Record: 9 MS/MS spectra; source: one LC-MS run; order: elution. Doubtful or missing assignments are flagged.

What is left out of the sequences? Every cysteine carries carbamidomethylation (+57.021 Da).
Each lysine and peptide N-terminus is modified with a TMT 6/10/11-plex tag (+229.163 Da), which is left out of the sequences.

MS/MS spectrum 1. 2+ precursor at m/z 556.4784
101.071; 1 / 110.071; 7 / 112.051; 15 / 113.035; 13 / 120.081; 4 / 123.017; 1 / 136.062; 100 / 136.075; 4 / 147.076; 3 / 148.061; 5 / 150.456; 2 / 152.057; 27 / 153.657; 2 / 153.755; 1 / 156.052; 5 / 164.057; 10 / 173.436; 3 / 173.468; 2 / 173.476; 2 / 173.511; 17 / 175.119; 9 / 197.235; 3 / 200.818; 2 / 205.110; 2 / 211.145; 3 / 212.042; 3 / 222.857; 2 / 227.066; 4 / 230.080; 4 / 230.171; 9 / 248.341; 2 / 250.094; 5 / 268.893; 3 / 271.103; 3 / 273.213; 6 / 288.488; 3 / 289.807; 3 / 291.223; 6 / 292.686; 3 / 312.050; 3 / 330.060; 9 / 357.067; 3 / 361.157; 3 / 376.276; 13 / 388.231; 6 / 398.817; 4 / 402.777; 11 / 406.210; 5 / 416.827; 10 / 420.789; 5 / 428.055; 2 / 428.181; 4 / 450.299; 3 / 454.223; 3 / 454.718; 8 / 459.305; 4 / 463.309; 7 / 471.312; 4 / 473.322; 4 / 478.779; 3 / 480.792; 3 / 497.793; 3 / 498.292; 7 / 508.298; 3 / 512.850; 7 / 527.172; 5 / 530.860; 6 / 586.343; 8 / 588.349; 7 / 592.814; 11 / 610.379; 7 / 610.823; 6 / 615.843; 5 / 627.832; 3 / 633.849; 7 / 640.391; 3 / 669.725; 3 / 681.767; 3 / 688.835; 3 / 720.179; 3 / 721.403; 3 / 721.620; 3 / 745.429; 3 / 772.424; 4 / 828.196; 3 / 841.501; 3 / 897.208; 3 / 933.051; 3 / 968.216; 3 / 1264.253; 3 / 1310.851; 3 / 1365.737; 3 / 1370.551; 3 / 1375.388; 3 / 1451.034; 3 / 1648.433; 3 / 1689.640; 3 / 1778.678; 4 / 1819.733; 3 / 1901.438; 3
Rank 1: no confident match
Neutral mass: 1110.942 Da

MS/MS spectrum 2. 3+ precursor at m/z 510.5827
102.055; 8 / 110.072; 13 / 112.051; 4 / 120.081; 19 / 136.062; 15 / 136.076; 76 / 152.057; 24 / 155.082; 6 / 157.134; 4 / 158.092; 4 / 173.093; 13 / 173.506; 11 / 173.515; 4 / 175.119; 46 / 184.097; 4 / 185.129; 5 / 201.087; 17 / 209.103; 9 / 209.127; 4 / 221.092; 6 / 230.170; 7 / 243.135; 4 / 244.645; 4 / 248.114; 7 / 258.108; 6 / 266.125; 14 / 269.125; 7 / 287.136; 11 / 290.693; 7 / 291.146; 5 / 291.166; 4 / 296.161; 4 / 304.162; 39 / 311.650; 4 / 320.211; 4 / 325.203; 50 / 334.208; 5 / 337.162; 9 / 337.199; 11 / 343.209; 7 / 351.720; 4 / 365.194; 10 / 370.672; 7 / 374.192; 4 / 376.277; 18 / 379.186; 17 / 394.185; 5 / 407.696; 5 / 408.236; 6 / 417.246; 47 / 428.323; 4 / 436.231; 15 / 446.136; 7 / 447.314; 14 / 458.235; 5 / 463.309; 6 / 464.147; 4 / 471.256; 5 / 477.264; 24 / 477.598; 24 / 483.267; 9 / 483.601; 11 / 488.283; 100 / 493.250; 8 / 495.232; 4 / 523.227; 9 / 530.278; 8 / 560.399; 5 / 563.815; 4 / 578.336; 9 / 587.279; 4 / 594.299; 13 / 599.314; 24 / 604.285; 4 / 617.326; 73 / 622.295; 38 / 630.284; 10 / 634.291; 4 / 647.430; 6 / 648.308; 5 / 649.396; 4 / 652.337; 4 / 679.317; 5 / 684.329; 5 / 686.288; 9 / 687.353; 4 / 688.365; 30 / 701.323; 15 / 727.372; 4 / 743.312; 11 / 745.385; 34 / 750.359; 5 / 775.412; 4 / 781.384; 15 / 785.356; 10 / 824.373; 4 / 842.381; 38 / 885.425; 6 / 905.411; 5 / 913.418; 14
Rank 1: unassigned
Neutral mass: 1528.726 Da

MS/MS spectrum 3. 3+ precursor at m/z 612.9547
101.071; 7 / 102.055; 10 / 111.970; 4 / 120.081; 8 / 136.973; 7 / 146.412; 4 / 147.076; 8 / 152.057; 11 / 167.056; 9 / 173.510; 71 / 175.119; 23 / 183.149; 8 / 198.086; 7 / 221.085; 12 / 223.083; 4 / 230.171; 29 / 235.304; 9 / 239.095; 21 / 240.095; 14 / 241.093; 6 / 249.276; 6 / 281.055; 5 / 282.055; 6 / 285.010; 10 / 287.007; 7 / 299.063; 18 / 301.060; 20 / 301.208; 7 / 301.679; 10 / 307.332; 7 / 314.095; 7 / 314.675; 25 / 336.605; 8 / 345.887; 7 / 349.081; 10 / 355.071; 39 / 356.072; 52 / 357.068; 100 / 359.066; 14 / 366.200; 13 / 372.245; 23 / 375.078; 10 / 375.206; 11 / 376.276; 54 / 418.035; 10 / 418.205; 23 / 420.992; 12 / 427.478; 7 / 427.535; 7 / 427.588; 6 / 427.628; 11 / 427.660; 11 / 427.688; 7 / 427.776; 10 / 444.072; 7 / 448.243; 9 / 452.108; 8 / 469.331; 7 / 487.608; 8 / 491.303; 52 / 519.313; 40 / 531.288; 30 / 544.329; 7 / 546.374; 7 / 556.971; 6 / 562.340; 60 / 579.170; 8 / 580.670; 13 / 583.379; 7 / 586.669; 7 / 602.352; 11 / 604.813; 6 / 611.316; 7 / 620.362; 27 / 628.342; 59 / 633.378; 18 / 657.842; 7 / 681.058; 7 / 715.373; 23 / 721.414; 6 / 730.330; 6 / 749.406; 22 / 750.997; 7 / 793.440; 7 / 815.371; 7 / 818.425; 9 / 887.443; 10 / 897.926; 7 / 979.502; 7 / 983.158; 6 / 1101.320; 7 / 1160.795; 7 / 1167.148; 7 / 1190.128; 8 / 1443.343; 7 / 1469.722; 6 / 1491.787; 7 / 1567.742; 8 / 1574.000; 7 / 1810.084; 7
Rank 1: none found
Neutral mass: 1835.842 Da

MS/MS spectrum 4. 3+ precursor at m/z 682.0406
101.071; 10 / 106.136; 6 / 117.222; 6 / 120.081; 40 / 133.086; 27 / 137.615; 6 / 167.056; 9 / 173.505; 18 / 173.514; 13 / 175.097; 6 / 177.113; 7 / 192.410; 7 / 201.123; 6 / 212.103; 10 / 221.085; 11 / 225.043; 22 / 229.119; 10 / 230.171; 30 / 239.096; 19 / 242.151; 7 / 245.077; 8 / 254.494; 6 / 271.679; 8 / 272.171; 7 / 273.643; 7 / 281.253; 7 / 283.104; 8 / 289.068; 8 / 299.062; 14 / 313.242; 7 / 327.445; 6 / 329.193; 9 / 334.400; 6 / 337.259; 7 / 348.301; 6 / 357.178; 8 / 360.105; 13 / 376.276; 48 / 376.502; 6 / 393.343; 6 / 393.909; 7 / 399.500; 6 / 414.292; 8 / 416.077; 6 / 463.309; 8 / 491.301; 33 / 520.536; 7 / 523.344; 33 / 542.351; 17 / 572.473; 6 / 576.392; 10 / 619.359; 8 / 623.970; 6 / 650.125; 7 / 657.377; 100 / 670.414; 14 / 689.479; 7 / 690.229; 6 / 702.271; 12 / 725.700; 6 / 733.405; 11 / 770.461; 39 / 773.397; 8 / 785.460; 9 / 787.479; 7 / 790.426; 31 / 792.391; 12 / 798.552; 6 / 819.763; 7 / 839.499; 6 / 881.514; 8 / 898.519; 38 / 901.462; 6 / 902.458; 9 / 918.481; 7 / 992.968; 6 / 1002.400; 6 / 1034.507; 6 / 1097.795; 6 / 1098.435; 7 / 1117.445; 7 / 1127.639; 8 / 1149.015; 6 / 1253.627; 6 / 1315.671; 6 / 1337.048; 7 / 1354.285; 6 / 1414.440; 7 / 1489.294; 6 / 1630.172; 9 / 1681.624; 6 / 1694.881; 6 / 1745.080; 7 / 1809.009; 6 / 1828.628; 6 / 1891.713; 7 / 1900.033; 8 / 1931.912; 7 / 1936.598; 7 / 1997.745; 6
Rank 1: IAQDPSSVSPGGTGGQK
P(correct): 55%
Not ruled out: none of these 45%
Neutral mass: 2043.100 Da
Matched peaks:
m/z 376.276: y1
m/z 414.292: b2
m/z 542.351: b3
m/z 657.377: b4
m/z 101.071: immonium Q
m/z 230.171: whole tag

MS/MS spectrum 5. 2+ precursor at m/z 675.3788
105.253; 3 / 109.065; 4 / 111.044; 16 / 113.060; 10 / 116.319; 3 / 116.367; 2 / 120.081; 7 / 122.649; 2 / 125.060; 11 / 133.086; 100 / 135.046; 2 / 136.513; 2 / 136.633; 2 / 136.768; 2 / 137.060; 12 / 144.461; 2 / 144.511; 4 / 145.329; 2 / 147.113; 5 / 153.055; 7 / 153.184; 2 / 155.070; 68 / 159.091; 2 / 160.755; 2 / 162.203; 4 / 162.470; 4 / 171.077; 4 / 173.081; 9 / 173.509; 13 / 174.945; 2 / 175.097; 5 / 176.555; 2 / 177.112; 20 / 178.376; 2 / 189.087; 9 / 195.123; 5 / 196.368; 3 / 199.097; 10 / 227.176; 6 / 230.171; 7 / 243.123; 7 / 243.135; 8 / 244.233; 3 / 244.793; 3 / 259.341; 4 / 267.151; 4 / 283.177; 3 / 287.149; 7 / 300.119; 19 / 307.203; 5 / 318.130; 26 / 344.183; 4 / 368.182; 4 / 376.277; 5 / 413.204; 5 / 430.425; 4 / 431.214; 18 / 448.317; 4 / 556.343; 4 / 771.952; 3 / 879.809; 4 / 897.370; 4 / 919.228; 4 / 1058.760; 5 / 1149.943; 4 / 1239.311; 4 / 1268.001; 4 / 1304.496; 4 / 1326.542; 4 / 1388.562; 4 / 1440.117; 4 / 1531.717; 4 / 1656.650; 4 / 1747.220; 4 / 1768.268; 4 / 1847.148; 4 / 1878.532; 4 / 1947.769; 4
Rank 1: unidentified
Neutral mass: 1348.743 Da

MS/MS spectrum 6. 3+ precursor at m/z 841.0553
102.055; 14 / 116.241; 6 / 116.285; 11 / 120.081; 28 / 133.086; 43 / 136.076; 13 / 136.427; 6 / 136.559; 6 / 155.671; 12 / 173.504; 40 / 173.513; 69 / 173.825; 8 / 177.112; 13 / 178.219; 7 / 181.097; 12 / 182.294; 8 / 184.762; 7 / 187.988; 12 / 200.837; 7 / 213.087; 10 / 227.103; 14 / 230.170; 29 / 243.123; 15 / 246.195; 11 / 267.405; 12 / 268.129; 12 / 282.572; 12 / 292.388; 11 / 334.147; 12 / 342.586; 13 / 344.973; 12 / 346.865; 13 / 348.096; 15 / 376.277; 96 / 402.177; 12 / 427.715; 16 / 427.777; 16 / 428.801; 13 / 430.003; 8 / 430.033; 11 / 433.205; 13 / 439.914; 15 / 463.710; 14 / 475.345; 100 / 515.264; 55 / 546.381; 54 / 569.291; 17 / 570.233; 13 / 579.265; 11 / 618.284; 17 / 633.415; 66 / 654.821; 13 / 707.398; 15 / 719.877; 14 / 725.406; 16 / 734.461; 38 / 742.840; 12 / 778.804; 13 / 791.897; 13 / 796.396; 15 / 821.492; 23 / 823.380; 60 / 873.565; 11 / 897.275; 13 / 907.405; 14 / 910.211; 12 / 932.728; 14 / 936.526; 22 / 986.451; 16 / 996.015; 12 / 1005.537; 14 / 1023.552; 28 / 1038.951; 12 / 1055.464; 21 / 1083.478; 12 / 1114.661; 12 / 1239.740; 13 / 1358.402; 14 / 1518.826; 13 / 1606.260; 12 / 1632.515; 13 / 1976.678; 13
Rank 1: ESS[Phospho]PLYS[Phospho]PTFSDSTSAVK
P(correct): 75%
Not ruled out: ES[Phospho]SPLYS[Phospho]PTFSDSTSAVK 15%
Too few site-determining ions to place the modification firmly.
Protein match: Microtubule-associated protein 1B (MAP1B, P46821)
Location: 1791-1808
Protein's organism: Homo sapiens
Neutral mass: 2520.144 Da
Matched peaks (first sequence):
m/z 376.277: y1
m/z 475.345: y2
m/z 546.381: y3
m/z 633.415: y4
m/z 734.461: y5
m/z 821.492: y6
m/z 936.526: y7
m/z 1023.552: y8
m/z 823.380: b5
m/z 986.451: b6
m/z 1005.537: y8-H2O
m/z 515.264: b3-H3PO4
m/z 725.406: b5-H3PO4
m/z 1055.464: b7-H3PO4
m/z 102.055: immonium E
m/z 120.081: immonium F
m/z 136.076: immonium Y
m/z 230.170: whole tag

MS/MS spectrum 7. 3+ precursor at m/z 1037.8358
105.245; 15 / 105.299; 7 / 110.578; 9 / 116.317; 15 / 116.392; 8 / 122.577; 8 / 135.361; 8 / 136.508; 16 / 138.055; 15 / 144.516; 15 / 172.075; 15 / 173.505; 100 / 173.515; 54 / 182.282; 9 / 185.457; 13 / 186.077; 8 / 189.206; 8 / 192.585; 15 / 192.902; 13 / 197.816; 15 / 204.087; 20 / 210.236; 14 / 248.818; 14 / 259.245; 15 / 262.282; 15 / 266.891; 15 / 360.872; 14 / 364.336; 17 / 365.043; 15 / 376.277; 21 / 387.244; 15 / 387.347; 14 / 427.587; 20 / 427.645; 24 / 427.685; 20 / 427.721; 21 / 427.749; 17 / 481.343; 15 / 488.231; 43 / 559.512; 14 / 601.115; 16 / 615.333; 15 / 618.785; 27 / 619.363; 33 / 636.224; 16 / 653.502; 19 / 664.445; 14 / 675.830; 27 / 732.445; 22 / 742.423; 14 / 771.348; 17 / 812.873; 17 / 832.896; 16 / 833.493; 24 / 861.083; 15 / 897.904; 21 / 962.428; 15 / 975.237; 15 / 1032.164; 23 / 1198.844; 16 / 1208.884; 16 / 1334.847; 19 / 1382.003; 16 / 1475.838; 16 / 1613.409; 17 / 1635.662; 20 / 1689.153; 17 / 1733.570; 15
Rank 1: RDNMNDNFLEGEEENELTLNEK
P(correct): 90%
Not ruled out: -
Precursor mass error: -0.4 ppm
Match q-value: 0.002
Protein match: Secretogranin-1 (CHGB, P05060)
Location: 539-560
Protein's organism: Homo sapiens
Neutral mass: 3110.486 Da
Stretches of unproven order: R1-N3, M4-D6, N7-F8, L9-L17, N20-E21
Matched peaks:
m/z 376.277: y1
m/z 619.363: y3
m/z 732.445: y4
m/z 833.493: y5
m/z 615.333: b3
m/z 488.231: b6²⁺
m/z 618.785: b8²⁺
m/z 1032.164: p-NH3³⁺

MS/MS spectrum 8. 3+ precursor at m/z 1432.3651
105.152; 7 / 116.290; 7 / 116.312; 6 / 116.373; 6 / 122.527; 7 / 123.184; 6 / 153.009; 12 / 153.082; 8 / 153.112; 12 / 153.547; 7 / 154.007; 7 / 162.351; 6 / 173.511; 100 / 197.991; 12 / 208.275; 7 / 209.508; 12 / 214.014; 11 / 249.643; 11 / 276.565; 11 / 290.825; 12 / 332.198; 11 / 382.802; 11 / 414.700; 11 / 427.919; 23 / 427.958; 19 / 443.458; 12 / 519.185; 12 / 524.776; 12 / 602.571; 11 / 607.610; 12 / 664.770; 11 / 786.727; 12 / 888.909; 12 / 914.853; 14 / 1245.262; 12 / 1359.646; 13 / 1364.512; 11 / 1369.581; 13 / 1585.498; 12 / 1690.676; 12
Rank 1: unknown
Neutral mass: 4294.073 Da

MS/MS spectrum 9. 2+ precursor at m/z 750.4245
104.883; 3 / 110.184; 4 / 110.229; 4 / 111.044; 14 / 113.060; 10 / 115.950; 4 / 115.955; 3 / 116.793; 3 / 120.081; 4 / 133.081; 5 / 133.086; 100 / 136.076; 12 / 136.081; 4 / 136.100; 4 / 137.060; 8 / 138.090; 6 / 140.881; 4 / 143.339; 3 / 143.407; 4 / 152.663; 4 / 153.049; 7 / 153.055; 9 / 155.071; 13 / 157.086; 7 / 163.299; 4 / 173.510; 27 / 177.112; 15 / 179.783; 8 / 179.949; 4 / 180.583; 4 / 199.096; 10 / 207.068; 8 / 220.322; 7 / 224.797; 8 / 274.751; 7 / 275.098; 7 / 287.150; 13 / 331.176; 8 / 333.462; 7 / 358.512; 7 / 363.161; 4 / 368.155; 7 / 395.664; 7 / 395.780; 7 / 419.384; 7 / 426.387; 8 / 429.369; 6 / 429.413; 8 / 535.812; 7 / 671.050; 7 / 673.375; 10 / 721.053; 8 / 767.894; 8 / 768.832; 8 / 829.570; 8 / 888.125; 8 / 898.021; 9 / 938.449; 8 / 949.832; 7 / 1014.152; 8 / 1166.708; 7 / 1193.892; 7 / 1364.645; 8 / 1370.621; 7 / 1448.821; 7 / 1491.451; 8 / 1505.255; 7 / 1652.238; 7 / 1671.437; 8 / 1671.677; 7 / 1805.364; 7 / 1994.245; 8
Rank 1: unassigned
Neutral mass: 1498.834 Da

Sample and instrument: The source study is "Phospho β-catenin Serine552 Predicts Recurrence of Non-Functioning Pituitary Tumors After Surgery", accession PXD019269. Organism of origin: Homo sapiens. Recorded for this sample: material: pituitary tumour tissue; clinical group: non-functioning pituitary tumour; extract: TiO2 phosphopeptide enrichment; tmt channels: non-invasive/non-recurrent (126), invasive (127, 129), recurrent (130); fraction: bRPLC fraction 6. Proteolytic enzyme: trypsin. Instrument: LTQ Orbitrap; fragmentation: HCD.